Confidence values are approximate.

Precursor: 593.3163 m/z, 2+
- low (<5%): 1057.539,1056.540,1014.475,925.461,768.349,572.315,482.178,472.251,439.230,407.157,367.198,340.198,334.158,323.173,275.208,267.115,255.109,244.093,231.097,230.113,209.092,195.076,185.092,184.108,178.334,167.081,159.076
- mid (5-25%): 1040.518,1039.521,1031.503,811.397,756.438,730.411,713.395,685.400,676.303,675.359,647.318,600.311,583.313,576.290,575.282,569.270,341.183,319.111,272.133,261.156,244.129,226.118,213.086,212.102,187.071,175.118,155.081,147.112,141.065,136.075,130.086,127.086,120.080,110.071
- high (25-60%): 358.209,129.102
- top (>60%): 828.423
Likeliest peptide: RDVTQLDPNK, probability 0.99
Elemental formula: C49H84N16O18
Monoisotopic mass: 1184.6149 Da
Matched intensity: 59%
Backbone bonds with an ion: 7 of 9
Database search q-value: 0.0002
Protein match: FAS-associated factor 1 (FAF1, Q9UNN5)
Observed mass: 1184.618 Da
Order taken from the database: R1-D2, V3-T4
Matched peaks:
- b7, 828.423
- y1-H2O, 129.102
- y3, 358.209
- y1, 147.112
- b5, 600.311
- y2, 261.156
- internal-PN, 212.102
- b7-NH3, 811.397
- y1-NH3, 130.086
- a6, 685.400
- y3-NH3, 341.183
- y2-NH3, 244.129
- b6, 713.395
- internal-DP, 213.086
- b9 13C, 1040.518
- b9, 1039.521
- b2, 272.133
- internal-PN-CO, 184.108
- b4, 472.251
- internal-DP-CO, 185.092
- a5, 572.315
- y3-H2O, 340.198
- internal-TQ, 230.113
- b2-NH3, 255.109

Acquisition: Sample species: Homo sapiens. Conditions of this sample: strain: HEK293T; material: cells; genotype: overexpression of Flag-tagged Amuc_2172; treatment: bait: Flag-Amuc_2172; extract: anti-Flag immunoprecipitation. Protease for the digest: trypsin. Instrument used: Orbitrap Fusion Lumos. Fragmentation used: HCD.